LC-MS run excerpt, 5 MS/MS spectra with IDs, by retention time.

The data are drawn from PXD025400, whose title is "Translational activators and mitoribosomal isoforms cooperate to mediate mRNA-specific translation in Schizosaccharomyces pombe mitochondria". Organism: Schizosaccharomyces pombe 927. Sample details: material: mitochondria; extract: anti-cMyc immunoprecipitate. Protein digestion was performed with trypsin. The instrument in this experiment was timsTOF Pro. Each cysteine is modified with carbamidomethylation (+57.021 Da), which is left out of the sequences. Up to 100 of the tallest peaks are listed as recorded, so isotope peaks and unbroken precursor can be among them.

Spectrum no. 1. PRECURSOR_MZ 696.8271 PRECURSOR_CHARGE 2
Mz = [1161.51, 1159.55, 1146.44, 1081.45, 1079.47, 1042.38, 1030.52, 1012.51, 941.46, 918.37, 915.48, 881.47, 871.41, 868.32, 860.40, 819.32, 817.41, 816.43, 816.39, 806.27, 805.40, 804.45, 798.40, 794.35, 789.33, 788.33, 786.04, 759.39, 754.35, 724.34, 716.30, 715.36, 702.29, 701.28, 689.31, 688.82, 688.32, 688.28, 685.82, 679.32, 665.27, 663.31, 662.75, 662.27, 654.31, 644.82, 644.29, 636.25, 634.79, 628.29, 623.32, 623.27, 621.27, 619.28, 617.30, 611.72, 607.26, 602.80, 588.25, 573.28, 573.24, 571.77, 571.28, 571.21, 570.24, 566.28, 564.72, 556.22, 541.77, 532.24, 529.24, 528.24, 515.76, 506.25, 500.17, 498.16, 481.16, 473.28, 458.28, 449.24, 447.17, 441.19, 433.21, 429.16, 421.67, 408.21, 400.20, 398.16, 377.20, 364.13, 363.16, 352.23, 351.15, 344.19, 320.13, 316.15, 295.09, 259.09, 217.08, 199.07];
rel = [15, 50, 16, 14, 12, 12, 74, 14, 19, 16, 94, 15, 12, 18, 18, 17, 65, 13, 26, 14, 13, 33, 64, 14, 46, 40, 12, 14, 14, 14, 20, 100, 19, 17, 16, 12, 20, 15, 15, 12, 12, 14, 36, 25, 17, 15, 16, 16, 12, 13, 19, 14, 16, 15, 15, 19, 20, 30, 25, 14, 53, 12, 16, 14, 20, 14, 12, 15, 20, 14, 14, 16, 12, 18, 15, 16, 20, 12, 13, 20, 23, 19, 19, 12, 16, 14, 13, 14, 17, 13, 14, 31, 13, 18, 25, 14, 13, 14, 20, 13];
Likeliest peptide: KQLSEETVDEQS
ID confidence: 90%
Alternative assignments: none close
Intensity explained: 31%; Bonds covered: 5 of 11; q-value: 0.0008; Protein: Uncharacterized alpha-1,2-galactosyltransferase C8D2.17 (pi048, O13640); Position in protein: 317-328
Ions assigned:
715.36	b6+
915.48	b8+
1030.52	b9+
798.40	b7-H2O+
1159.55	b10+
789.33	y7-H2O+
352.23	b3-H2O+
816.39	b7+
688.32	precursor-NH3++
449.24	b8-H2O++
217.08	y2-NH3+
918.37	y8-H2O+
571.28	b10-H2O++
1012.51	b9-H2O+
400.20	b7-NH3++
571.77	b10-NH3++
688.82	precursor-NH3++ 13C
515.76	b9++

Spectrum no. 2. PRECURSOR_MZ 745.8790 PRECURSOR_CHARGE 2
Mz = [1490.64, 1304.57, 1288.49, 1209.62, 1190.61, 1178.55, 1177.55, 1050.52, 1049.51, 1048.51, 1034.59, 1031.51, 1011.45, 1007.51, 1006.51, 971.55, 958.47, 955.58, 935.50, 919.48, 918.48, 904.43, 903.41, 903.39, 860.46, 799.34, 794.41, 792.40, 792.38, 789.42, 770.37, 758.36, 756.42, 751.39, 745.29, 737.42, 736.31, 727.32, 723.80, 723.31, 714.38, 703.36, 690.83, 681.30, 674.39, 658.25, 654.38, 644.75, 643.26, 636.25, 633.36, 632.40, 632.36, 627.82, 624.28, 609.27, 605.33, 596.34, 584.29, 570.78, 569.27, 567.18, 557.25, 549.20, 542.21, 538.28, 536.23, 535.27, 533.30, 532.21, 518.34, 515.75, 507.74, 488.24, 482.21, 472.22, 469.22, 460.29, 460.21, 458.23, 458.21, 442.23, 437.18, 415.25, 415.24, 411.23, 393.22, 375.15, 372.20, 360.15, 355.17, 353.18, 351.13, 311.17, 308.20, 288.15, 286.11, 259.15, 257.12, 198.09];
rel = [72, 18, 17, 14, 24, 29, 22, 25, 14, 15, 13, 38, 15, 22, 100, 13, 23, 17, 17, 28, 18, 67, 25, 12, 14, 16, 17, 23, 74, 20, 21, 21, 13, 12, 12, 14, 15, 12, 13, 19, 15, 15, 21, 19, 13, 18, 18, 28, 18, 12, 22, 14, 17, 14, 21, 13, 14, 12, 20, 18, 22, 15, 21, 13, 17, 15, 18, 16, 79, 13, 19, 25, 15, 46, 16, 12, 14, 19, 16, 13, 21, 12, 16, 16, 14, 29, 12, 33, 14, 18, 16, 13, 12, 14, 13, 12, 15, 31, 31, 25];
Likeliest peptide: LSIEQQCVSGIEK
ID confidence: 90%
Alternative assignments: none close
Intensity explained: 15%; Bonds covered: 5 of 12; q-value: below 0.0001; Protein: Protein kinase C-like 1 (pck1, P36582); Position in protein: 128-140
Ions assigned:
533.30	y5+
1031.51	y9-NH3+
1178.55	y10+ 13C
903.41	y8-NH3+
515.75	y9-H2O++
792.40	y7+
958.47	b8+
1177.55	y10+
632.36	y6+
1048.51	y9+
1049.51	y9+ 13C

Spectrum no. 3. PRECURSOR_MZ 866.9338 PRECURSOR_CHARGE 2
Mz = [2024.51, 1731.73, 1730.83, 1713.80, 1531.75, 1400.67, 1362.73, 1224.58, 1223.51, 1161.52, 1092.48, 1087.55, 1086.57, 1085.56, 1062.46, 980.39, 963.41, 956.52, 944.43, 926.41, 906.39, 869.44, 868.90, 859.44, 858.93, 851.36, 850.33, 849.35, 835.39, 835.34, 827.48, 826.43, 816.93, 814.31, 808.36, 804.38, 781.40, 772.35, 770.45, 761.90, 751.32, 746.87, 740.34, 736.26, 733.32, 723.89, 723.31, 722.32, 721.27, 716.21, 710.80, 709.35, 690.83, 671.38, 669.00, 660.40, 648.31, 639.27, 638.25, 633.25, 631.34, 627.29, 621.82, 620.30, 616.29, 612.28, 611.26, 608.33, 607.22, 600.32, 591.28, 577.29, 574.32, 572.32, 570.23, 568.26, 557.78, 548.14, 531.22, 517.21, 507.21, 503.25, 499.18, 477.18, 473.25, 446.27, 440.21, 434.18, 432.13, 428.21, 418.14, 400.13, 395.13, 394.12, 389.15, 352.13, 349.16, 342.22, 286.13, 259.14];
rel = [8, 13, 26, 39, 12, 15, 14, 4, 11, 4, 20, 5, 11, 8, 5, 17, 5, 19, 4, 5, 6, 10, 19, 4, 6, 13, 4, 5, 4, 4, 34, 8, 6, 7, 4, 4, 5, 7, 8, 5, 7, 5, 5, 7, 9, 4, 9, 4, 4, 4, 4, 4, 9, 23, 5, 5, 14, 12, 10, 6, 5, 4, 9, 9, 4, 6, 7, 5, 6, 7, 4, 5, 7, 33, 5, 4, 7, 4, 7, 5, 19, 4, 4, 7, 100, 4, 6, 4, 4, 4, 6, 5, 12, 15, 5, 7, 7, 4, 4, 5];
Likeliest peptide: TSISCVEEGVVVPNSR
ID confidence: 90%
Alternative assignments: none close
Intensity explained: 29%; Bonds covered: 7 of 15; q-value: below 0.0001; Protein: Probable actin-related protein 8 (SPAC664.02c, Q9US07); Position in protein: 345-360
Ions assigned:
473.25	y4+
827.48	y8+
572.32	y5+
671.38	y6+
956.52	y9+
648.31	b6+
620.30	a6+
1085.56	y10+
770.45	y7+
531.22	b5-H2O+
906.39	b8+
1062.46	b10+
963.41	b9+

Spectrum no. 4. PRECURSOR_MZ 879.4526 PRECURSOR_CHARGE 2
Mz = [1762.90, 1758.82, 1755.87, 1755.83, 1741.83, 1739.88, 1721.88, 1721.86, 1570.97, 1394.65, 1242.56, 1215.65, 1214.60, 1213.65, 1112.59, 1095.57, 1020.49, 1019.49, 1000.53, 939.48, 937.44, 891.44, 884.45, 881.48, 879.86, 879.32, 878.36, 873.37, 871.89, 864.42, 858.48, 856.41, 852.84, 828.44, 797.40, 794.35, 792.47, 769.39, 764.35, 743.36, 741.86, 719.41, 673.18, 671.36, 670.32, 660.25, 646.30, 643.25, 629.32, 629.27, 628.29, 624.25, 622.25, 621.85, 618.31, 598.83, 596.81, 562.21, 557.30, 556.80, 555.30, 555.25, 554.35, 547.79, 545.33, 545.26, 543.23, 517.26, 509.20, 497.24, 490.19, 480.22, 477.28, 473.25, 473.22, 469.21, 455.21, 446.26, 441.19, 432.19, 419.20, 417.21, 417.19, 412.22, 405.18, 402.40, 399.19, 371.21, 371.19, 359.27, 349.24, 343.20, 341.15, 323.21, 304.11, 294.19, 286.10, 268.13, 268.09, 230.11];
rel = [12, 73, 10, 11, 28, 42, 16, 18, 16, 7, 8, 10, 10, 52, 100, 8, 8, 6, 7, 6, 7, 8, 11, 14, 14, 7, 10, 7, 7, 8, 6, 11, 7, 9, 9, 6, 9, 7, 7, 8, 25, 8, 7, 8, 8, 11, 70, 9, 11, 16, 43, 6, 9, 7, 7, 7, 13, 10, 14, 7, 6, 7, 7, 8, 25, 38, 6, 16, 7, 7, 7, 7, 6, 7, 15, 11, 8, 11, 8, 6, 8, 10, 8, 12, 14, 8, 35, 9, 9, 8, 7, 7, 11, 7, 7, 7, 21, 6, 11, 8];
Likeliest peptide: DTSLQTPENQVVEGIK
ID confidence: 90%
Alternative assignments: none close
Intensity explained: 37%; Bonds covered: 7 of 15; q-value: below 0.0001; Protein: Probable RNA exonuclease C9B6.11c (SPBC9B6.11c, Q9Y7M8); Position in protein: 450-465
Ions assigned:
1112.59	y10+
646.30	b6+
1213.65	y11+
628.29	b6-H2O+
545.26	b5+
399.19	b4-H2O+
545.33	y5+
286.10	b3-H2O+
629.27	b6-NH3+
517.26	a5+
446.26	y4+
417.19	b4+
743.36	b7+
547.79	y10-H2O++
1095.57	y10-NH3+
671.36	y12++
304.11	b3+
343.20	int(LQT)
618.31	a6+
556.80	y10++

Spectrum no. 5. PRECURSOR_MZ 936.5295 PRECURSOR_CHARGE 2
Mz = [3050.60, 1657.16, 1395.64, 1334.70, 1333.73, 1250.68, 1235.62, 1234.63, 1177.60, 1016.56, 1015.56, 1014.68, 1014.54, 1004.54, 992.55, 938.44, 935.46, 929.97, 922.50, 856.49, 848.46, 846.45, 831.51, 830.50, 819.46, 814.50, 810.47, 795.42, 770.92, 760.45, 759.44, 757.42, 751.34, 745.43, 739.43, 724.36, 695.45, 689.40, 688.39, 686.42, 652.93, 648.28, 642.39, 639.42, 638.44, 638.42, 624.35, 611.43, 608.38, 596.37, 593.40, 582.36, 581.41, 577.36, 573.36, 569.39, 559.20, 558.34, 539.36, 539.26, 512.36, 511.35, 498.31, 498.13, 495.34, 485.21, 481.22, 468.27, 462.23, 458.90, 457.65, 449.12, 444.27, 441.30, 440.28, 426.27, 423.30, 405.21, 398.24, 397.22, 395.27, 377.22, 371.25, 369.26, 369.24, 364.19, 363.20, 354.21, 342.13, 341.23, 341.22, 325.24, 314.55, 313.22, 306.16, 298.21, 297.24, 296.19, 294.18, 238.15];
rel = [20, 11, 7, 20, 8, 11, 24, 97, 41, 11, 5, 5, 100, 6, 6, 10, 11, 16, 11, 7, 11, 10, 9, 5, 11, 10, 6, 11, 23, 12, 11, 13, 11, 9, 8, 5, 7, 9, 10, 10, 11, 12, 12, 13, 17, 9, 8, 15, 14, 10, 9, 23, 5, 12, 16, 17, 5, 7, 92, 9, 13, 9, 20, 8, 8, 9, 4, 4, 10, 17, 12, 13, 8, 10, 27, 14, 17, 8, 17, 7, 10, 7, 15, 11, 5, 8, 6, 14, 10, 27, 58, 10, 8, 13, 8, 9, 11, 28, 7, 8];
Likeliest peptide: GIAVVVVGYPACPLLTSR
ID confidence: 99%
Alternative assignments: none close
Intensity explained: 34%; Bonds covered: 9 of 17; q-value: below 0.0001; Protein: Serine palmitoyltransferase 2 (lcb2, Q09925); Position in protein: 509-526
Ions assigned:
1014.54	y9+
1234.63	y11+
539.36	b6+
341.22	b4+
1177.60	y10+
440.28	b5+
313.22	a4+
757.42	y14-H2O++
846.45	y7+
686.42	y6+
298.21	int(VVV)
638.42	b7+
695.45	b8+
363.20	y3+